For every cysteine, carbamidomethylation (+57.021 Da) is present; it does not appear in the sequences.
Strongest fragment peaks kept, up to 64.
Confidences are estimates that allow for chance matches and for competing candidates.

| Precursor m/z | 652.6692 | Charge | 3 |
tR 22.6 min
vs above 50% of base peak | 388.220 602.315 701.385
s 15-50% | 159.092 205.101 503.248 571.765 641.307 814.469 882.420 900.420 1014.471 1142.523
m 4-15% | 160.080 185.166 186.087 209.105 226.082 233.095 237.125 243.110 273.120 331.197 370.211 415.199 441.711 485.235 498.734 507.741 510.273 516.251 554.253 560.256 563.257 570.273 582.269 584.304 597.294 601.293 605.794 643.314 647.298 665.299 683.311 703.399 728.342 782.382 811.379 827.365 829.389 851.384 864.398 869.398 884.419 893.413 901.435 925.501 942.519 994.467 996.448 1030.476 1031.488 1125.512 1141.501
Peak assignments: y_3 +PSK at 331.197, y_4 +G at 388.220, y_5 +D at 503.248, y_6 +V at 602.315, y_7 +V at 701.385, y_8 +L at 814.469, y_9 +Q at 942.519, b_2 +MT at 233.095, b_5 +TVH at 570.273, b_6 +A at 641.307, b_7 +S at 728.342, b_8 +T at 829.389, b_8²⁺ at 415.199, b_9 +A at 900.420, b_10 +N at 1014.471, b_10²⁺ at 507.741, b_11 +Q at 1142.523, b_11²⁺ at 571.765, y_4-H2O at 370.211, y_5-H2O at 485.235, y_6-H2O at 584.304, y_9-NH3 at 925.501, b_8-H2O at 811.379, b_9-H2O at 882.420, b_9-H2O²⁺ at 441.711, b_10-H2O at 996.448, b_10-H2O²⁺ at 498.734, b_11-NH3 at 1125.512, b_11-NH3²⁺ at 563.257, a_2 at 205.101, int AN at 186.087, int HA at 209.105, int NQ at 243.110
Sequence: MTTVHASTANQLVVDGPSK
Chance of being right: 99%
Other possibilities: nothing close
Calculated mass: 1954.9782 Da | Backbone bonds with an ion: 13 of 18 | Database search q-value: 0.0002 | Observed mass: 1954.986 Da

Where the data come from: Experimental condition: organism: Plasmodium falciparum; strain: NF54; extract: streptavidin pull-down of biotinylated proteins; method: nanoLC-MS/MS Orbitrap Exploris 480 DDA positive mode. The peptides result from digestion with trypsin. Frag. method: HCD.